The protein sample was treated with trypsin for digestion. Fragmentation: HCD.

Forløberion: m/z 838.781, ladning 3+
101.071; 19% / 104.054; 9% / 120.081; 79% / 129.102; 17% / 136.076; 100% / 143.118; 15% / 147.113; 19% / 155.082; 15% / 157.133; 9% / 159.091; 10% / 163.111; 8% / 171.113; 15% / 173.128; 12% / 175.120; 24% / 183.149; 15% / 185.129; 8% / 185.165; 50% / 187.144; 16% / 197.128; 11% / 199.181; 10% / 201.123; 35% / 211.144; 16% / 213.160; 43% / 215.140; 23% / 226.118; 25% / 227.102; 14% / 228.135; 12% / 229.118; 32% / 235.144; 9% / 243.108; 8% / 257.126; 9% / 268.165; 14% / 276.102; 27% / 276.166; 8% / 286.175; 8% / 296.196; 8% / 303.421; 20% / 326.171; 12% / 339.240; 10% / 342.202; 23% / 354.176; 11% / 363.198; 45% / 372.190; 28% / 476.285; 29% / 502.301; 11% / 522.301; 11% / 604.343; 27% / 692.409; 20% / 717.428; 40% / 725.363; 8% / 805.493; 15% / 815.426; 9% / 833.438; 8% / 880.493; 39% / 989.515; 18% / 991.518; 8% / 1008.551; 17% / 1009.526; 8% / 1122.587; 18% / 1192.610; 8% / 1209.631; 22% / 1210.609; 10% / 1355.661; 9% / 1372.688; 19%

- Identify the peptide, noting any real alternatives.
  VLFDTSIGPLVYSNQYLQISTR (secure, 99%)

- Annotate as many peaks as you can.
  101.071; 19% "Q immonium" / 104.054; 9% "unassigned" / 120.081; 79% "F immonium" / 129.102; 17% "unassigned" / 136.076; 100% "Y immonium" / 143.118; 15% "internal IG-CO" / 147.113; 19% "unassigned" / 155.082; 15% "internal GP" / 157.133; 9% "unassigned" / 159.091; 10% "unassigned" / 163.111; 8% "unassigned" / 171.113; 15% "internal IG" / 173.128; 12% "internal SI-CO" / 175.120; 24% "y1" / 183.149; 15% "internal PL-CO" / 185.129; 8% "unassigned" / 185.165; 50% "a2" / 187.144; 16% "unassigned" / 197.128; 11% "unassigned" / 199.181; 10% "unassigned" / 201.123; 35% "internal SI" / 211.144; 16% "internal PL" / 213.160; 43% "b2" / 215.140; 23% "unassigned" / 226.118; 25% "unassigned" / 227.102; 14% "unassigned" / 228.135; 12% "unassigned" / 229.118; 32% "unassigned" / 235.144; 9% "unassigned" / 243.108; 8% "internal NQ" / 257.126; 9% "unassigned" / 268.165; 14% "internal IGP" / 276.102; 27% "unassigned" / 276.166; 8% "y2" / 286.175; 8% "unassigned" / 296.196; 8% "unassigned" / 303.421; 20% "unassigned" / 326.171; 12% "unassigned" / 339.240; 10% "unassigned" / 342.202; 23% "unassigned" / 354.176; 11% "unassigned" / 363.198; 45% "y3" / 372.190; 28% "unassigned" / 476.285; 29% "y4" / 502.301; 11% "unassigned" / 522.301; 11% "unassigned" / 604.343; 27% "y5" / 692.409; 20% "unassigned" / 717.428; 40% "y6" / 725.363; 8% "unassigned" / 805.493; 15% "unassigned" / 815.426; 9% "b8-H2O" / 833.438; 8% "b8" / 880.493; 39% "y7" / 989.515; 18% "unassigned" / 991.518; 8% "y8-NH3" / 1008.551; 17% "y8" / 1009.526; 8% "unassigned" / 1122.587; 18% "y9" / 1192.610; 8% "y10-NH3" / 1209.631; 22% "y10" / 1210.609; 10% "unassigned" / 1355.661; 9% "y11-NH3" / 1372.688; 19% "y11"

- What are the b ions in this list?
  b2 and b8.

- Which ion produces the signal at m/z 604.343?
  m/z 604.343, ion y5, the last 5 residues (QISTR), charge 1+.